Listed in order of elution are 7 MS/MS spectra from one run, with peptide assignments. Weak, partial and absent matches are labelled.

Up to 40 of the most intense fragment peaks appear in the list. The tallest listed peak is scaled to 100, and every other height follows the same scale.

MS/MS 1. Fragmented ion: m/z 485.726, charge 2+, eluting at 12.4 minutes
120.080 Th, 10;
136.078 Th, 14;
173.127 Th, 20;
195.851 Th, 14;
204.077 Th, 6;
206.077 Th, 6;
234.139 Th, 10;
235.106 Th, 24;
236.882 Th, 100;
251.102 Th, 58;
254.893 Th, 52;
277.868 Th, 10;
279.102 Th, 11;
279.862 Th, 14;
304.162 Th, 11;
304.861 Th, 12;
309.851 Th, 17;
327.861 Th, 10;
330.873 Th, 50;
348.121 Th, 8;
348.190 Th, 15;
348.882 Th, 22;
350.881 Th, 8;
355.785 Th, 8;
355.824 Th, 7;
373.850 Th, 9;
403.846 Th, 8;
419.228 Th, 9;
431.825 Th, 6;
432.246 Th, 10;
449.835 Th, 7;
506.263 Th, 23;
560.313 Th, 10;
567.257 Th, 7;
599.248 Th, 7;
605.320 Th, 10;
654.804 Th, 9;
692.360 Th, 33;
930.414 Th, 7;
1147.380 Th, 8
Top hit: DYSVSANSK
How sure: almost certain, 99%
Modifications: none | Residues the ladder does not order: D1-Y2, N7-K9
Peak annotations:
120.080 Th, 10 ?;
136.078 Th, 14 immonium Y;
173.127 Th, 20 ?;
195.851 Th, 14 ?;
204.077 Th, 6 ?;
206.077 Th, 6 ?;
234.139 Th, 10 ?;
235.106 Th, 24 ?;
236.882 Th, 100 ?;
251.102 Th, 58 a2;
254.893 Th, 52 ?;
277.868 Th, 10 ?;
279.102 Th, 11 b2;
279.862 Th, 14 ?;
304.162 Th, 11 ?;
304.861 Th, 12 ?;
309.851 Th, 17 ?;
327.861 Th, 10 ?;
330.873 Th, 50 ?;
348.121 Th, 8 b3-H2O;
348.190 Th, 15 y3;
348.882 Th, 22 ?;
350.881 Th, 8 ?;
355.785 Th, 8 ?;
355.824 Th, 7 ?;
373.850 Th, 9 ?;
403.846 Th, 8 ?;
419.228 Th, 9 y4;
431.825 Th, 6 ?;
432.246 Th, 10 ?;
449.835 Th, 7 ?;
506.263 Th, 23 y5;
560.313 Th, 10 ?;
567.257 Th, 7 ?;
599.248 Th, 7 ?;
605.320 Th, 10 y6;
654.804 Th, 9 ?;
692.360 Th, 33 y7;
930.414 Th, 7 ?;
1147.380 Th, 8 ?

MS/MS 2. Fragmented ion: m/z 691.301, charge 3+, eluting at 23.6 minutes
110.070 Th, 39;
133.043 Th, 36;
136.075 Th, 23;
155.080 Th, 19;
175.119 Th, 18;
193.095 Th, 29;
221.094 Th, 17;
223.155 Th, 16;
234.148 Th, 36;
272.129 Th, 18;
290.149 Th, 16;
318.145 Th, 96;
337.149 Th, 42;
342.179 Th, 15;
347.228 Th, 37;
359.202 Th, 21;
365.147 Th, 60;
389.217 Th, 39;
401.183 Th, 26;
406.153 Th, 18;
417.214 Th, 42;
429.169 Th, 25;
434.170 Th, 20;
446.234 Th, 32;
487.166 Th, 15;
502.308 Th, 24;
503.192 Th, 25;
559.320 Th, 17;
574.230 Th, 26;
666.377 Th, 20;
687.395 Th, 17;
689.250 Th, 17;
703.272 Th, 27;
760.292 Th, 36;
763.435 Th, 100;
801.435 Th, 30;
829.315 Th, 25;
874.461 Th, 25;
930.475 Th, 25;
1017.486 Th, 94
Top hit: APSSC(+57.02)AEGC(+57.02)TC(+57.02)QPGYVLSK
How sure: highly likely, 90%
Modifications: carbamidomethylation on C5, carbamidomethylation on C9 and carbamidomethylation on C11 | Residues the ladder does not order: A1-C5, C9-Q12, G14-V16, S18-K19
Peak annotations:
110.070 Th, 39 ?;
133.043 Th, 36 immonium C(cam);
136.075 Th, 23 immonium Y;
155.080 Th, 19 ?;
175.119 Th, 18 ?;
193.095 Th, 29 ?;
221.094 Th, 17 ?;
223.155 Th, 16 ?;
234.148 Th, 36 y2;
272.129 Th, 18 ?;
290.149 Th, 16 ?;
318.145 Th, 96 internal PGY;
337.149 Th, 42 ?;
342.179 Th, 15 ?;
347.228 Th, 37 y3;
359.202 Th, 21 ?;
365.147 Th, 60 ?;
389.217 Th, 39 ?;
401.183 Th, 26 ?;
406.153 Th, 18 ?;
417.214 Th, 42 internal PGYV;
429.169 Th, 25 ?;
434.170 Th, 20 ?;
446.234 Th, 32 ?;
487.166 Th, 15 ?;
502.308 Th, 24 ?;
503.192 Th, 25 b5;
559.320 Th, 17 ?;
574.230 Th, 26 b6;
666.377 Th, 20 y6;
687.395 Th, 17 ?;
689.250 Th, 17 ?;
703.272 Th, 27 b7;
760.292 Th, 36 b8;
763.435 Th, 100 y7;
801.435 Th, 30 ?;
829.315 Th, 25 ?;
874.461 Th, 25 y8-NH3;
930.475 Th, 25 ?;
1017.486 Th, 94 ?

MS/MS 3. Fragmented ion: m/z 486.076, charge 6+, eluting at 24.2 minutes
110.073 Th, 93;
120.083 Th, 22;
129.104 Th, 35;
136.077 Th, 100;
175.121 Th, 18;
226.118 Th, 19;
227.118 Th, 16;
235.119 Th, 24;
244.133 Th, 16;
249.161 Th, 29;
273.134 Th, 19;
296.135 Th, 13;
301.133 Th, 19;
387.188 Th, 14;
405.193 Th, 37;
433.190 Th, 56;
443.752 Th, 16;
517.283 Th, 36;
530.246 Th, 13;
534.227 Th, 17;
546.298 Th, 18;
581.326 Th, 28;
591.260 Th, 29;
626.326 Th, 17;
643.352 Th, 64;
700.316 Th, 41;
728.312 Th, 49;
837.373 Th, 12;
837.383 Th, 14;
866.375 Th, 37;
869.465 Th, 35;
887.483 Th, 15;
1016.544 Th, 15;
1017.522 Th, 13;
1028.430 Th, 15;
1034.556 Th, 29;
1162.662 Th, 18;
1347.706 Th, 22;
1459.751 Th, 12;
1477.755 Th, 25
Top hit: ESPHTGHHYIYLEADKFSRPGQSVR
How sure: highly likely, 90%
Modifications: none | Residues the ladder does not order: E1-I10, Y11-E13, A14-D15, S18-R19, G21-V24
Peak annotations:
110.073 Th, 93 immonium H;
120.083 Th, 22 immonium F;
129.104 Th, 35 ?;
136.077 Th, 100 immonium Y;
175.121 Th, 18 y1;
226.118 Th, 19 ?;
227.118 Th, 16 ?;
235.119 Th, 24 internal PH;
244.133 Th, 16 ?;
249.161 Th, 29 ?;
273.134 Th, 19 ?;
296.135 Th, 13 b6-H2O 2+;
301.133 Th, 19 ?;
387.188 Th, 14 b10 3+;
405.193 Th, 37 ?;
433.190 Th, 56 b4-H2O;
443.752 Th, 16 y8 2+;
517.283 Th, 36 y9 2+;
530.246 Th, 13 internal PHTGH;
534.227 Th, 17 b5-H2O;
546.298 Th, 18 y5;
581.326 Th, 28 y10 2+;
591.260 Th, 29 b6-H2O;
626.326 Th, 17 y6-NH3;
643.352 Th, 64 y6;
700.316 Th, 41 ?;
728.312 Th, 49 b7-H2O;
837.373 Th, 12 ?;
837.383 Th, 14 ?;
866.375 Th, 37 ?;
869.465 Th, 35 y8-NH3;
887.483 Th, 15 ?;
1016.544 Th, 15 y9-NH3;
1017.522 Th, 13 ?;
1028.430 Th, 15 b9-H2O;
1034.556 Th, 29 ?;
1162.662 Th, 18 ?;
1347.706 Th, 22 y12;
1459.751 Th, 12 y13-NH3;
1477.755 Th, 25 ?

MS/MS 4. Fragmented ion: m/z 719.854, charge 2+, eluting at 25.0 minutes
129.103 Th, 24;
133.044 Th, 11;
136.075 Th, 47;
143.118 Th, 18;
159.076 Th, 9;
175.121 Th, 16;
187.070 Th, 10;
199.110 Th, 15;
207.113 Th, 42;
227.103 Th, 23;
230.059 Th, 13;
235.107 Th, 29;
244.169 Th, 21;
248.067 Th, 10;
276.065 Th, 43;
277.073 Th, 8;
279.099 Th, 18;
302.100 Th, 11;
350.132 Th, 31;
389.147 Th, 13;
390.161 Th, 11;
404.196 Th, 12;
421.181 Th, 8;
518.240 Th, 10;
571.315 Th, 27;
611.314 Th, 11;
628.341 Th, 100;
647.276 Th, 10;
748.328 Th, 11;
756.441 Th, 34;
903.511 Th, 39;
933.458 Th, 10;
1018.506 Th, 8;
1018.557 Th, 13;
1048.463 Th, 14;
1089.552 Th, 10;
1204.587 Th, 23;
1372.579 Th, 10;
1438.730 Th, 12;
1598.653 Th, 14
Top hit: AYDADFKGPIADR
How sure: almost certain, 99%
Modifications: none | Residues the ladder does not order: A1-Y2, A4-D5, P9-D12
Peak annotations:
129.103 Th, 24 ?;
133.044 Th, 11 ?;
136.075 Th, 47 immonium Y;
143.118 Th, 18 ?;
159.076 Th, 9 internal DA-CO;
175.121 Th, 16 y1;
187.070 Th, 10 internal DA;
199.110 Th, 15 ?;
207.113 Th, 42 a2;
227.103 Th, 23 ?;
230.059 Th, 13 ?;
235.107 Th, 29 b2;
244.169 Th, 21 ?;
248.067 Th, 10 ?;
276.065 Th, 43 ?;
277.073 Th, 8 ?;
279.099 Th, 18 internal YD;
302.100 Th, 11 ?;
350.132 Th, 31 b3;
389.147 Th, 13 ?;
390.161 Th, 11 ?;
404.196 Th, 12 ?;
421.181 Th, 8 ?;
518.240 Th, 10 ?;
571.315 Th, 27 y5;
611.314 Th, 11 y6-NH3;
628.341 Th, 100 y6;
647.276 Th, 10 ?;
748.328 Th, 11 ?;
756.441 Th, 34 y7;
903.511 Th, 39 y8;
933.458 Th, 10 ?;
1018.506 Th, 8 ?;
1018.557 Th, 13 ?;
1048.463 Th, 14 ?;
1089.552 Th, 10 y10;
1204.587 Th, 23 y11;
1372.579 Th, 10 ?;
1438.730 Th, 12 ?;
1598.653 Th, 14 ?
Probable co-eluting peptide: GIC(+57.02)DLPEYC(+57.02)DGKTENC(+57.02)PK, charge 3, m/z 719.31; its peaks: y3 404.196, y4 518.240, y5 647.276, y6 748.328, y9 1048.463

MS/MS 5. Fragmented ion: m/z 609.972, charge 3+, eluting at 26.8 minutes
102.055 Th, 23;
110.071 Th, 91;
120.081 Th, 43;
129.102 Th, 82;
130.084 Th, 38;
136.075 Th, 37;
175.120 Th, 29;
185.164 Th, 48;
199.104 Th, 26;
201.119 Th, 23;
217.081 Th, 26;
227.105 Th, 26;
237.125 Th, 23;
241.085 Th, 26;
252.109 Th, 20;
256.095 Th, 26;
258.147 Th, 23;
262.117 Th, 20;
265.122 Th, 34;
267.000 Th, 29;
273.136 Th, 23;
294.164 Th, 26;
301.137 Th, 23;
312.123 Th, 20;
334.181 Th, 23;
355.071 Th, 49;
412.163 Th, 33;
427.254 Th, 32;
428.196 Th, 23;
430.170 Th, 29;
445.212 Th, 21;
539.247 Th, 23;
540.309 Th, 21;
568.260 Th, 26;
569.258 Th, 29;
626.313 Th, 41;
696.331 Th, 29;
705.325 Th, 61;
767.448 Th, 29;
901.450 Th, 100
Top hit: VLGSEEALQPVHYEEK
How sure: about even, 60%
Peak annotations:
102.055 Th, 23 immonium E;
110.071 Th, 91 immonium H;
120.081 Th, 43 ?;
129.102 Th, 82 y1-H2O;
130.084 Th, 38 y1-NH3;
136.075 Th, 37 immonium Y;
175.120 Th, 29 ?;
185.164 Th, 48 a2;
199.104 Th, 26 ?;
201.119 Th, 23 ?;
217.081 Th, 26 ?;
227.105 Th, 26 ?;
237.125 Th, 23 ?;
241.085 Th, 26 ?;
252.109 Th, 20 ?;
256.095 Th, 26 ?;
258.147 Th, 23 y2-H2O;
262.117 Th, 20 ?;
265.122 Th, 34 ?;
267.000 Th, 29 ?;
273.136 Th, 23 ?;
294.164 Th, 26 ?;
301.137 Th, 23 ?;
312.123 Th, 20 ?;
334.181 Th, 23 ?;
355.071 Th, 49 ?;
412.163 Th, 33 internal HYE-H2O;
427.254 Th, 32 ?;
428.196 Th, 23 ?;
430.170 Th, 29 internal HYE;
445.212 Th, 21 ?;
539.247 Th, 23 ?;
540.309 Th, 21 ?;
568.260 Th, 26 y4;
569.258 Th, 29 ?;
626.313 Th, 41 ?;
696.331 Th, 29 ?;
705.325 Th, 61 y5;
767.448 Th, 29 ?;
901.450 Th, 100 y7

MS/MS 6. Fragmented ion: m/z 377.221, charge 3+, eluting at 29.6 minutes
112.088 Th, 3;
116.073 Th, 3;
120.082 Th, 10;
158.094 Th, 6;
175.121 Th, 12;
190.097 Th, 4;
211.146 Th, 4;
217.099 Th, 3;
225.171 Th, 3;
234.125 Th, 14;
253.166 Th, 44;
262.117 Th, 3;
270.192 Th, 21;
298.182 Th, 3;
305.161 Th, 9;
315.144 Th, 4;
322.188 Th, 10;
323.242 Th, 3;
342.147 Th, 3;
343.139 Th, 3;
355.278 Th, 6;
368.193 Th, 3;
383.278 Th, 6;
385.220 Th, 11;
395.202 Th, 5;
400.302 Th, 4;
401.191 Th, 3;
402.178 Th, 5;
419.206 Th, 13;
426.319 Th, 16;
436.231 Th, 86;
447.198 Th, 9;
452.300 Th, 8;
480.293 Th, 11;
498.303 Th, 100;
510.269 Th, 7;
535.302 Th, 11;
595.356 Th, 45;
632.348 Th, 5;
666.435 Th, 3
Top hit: LRIDPVNFR
How sure: almost certain, 99%
Modifications: none | Residues the ladder does not order: L1-R2
Peak annotations:
112.088 Th, 3 immonium R-NH3;
116.073 Th, 3 ?;
120.082 Th, 10 immonium F;
158.094 Th, 6 y1-NH3;
175.121 Th, 12 y1;
190.097 Th, 4 ?;
211.146 Th, 4 ?;
217.099 Th, 3 ?;
225.171 Th, 3 ?;
234.125 Th, 14 internal NF-CO;
253.166 Th, 44 b2-NH3;
262.117 Th, 3 internal NF;
270.192 Th, 21 b2;
298.182 Th, 3 b5 2+;
305.161 Th, 9 y2-NH3;
315.144 Th, 4 ?;
322.188 Th, 10 y2;
323.242 Th, 3 ?;
342.147 Th, 3 ?;
343.139 Th, 3 ?;
355.278 Th, 6 a3;
368.193 Th, 3 ?;
383.278 Th, 6 b3;
385.220 Th, 11 internal RID;
395.202 Th, 5 ?;
400.302 Th, 4 ?;
401.191 Th, 3 ?;
402.178 Th, 5 ?;
419.206 Th, 13 y3-NH3;
426.319 Th, 16 ?;
436.231 Th, 86 y3;
447.198 Th, 9 ?;
452.300 Th, 8 ?;
480.293 Th, 11 b4-H2O;
498.303 Th, 100 b4;
510.269 Th, 7 ?;
535.302 Th, 11 y4;
595.356 Th, 45 b5;
632.348 Th, 5 y5;
666.435 Th, 3 ?

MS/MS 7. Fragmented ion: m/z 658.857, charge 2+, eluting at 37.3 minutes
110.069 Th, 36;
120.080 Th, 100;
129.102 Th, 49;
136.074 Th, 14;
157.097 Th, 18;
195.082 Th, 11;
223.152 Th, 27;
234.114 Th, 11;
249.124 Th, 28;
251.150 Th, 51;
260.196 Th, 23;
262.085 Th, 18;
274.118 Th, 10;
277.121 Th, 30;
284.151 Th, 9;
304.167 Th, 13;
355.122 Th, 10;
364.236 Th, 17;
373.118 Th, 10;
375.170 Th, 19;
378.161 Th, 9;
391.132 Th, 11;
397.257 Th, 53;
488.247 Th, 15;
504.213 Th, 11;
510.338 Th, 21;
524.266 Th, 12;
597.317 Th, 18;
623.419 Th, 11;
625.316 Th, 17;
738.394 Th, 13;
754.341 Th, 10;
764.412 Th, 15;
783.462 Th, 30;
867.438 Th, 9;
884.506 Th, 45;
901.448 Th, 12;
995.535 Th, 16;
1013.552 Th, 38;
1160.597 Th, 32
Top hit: GVFETC(+57.02)LLHLK
How sure: almost certain, 99%
Modifications: carbamidomethylation on C6 | Residues the ladder does not order: G1-V2, L10-K11
Peak annotations:
110.069 Th, 36 immonium H;
120.080 Th, 100 immonium F;
129.102 Th, 49 a2;
136.074 Th, 14 ?;
157.097 Th, 18 b2;
195.082 Th, 11 ?;
223.152 Th, 27 ?;
234.114 Th, 11 ?;
249.124 Th, 28 internal FE-CO;
251.150 Th, 51 internal LH;
260.196 Th, 23 y2;
262.085 Th, 18 internal TC(+57.02);
274.118 Th, 10 ?;
277.121 Th, 30 internal FE;
284.151 Th, 9 ?;
304.167 Th, 13 b3;
355.122 Th, 10 ?;
364.236 Th, 17 internal LLH;
373.118 Th, 10 internal ETC(+57.02)-H2O;
375.170 Th, 19 internal TC(+57.02)L;
378.161 Th, 9 ?;
391.132 Th, 11 internal ETC(+57.02);
397.257 Th, 53 y3;
488.247 Th, 15 ?;
504.213 Th, 11 internal ETC(+57.02)L;
510.338 Th, 21 y4;
524.266 Th, 12 internal C(+57.02)LLH;
597.317 Th, 18 ?;
623.419 Th, 11 y5;
625.316 Th, 17 ?;
738.394 Th, 13 ?;
754.341 Th, 10 ?;
764.412 Th, 15 ?;
783.462 Th, 30 y6;
867.438 Th, 9 ?;
884.506 Th, 45 y7;
901.448 Th, 12 ?;
995.535 Th, 16 y8-H2O;
1013.552 Th, 38 y8;
1160.597 Th, 32 y9

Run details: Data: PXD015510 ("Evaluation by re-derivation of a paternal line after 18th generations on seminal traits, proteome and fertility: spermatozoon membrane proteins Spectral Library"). In terms of species, the sample is from Oryctolagus cuniculus cuniculus. The study asks whether 18 generations of selection for daily growth in a paternal rabbit line changed seminal traits, seminal plasma and sperm proteome, and fertility, comparing two groups re-derived from vitrified embryos. This dataset is the spectral library for spermatozoon membrane proteins, built from a pool of all membrane samples. The sample: strain: paternal line R; material: spermatozoa. Peptides were generated by digestion with trypsin. The peptides were measured on TripleTOF 5600.